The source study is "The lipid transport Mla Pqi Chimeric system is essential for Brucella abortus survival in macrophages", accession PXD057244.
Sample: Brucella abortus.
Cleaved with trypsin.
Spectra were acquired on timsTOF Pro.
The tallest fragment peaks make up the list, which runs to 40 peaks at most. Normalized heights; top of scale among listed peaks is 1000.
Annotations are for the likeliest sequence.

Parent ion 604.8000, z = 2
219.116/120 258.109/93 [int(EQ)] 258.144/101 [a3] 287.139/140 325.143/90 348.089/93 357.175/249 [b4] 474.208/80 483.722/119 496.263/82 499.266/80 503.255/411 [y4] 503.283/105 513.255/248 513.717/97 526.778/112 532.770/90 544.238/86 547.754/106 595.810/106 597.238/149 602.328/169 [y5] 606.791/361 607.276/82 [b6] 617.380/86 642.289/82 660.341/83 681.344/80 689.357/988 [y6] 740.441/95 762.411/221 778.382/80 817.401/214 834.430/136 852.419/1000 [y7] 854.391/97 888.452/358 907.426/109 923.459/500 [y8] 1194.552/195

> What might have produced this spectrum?
N(deam)GIAYSVEQAR
Match confidence: high
Next best: none found

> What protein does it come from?
Carbamoyl phosphate synthase large chain (carB, Q57C24), residues 755 to 765.